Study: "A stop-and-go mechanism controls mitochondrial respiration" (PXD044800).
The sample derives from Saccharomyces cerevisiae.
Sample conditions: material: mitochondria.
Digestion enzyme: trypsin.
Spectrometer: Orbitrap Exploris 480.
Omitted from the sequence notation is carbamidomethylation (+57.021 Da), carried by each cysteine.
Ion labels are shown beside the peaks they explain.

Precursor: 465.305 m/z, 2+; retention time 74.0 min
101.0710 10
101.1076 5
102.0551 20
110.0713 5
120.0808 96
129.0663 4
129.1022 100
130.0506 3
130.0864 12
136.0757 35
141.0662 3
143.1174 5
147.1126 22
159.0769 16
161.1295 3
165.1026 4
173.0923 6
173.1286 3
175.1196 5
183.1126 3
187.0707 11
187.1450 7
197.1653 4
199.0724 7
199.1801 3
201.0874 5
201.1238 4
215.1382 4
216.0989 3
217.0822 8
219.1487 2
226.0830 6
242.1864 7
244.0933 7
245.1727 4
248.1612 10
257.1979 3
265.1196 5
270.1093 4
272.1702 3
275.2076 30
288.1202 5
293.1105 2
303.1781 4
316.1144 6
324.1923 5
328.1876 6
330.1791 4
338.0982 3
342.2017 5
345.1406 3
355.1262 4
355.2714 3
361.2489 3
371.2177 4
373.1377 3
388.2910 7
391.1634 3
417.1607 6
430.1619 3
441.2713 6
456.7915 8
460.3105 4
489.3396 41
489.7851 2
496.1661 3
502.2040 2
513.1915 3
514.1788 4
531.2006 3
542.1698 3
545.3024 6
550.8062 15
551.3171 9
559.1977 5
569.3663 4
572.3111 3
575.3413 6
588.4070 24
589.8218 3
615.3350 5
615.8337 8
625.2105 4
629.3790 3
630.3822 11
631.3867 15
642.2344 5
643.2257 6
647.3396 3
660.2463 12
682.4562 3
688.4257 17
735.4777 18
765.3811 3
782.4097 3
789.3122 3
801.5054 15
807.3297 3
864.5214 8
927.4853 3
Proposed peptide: none found
Neutral mass: 928.595 Da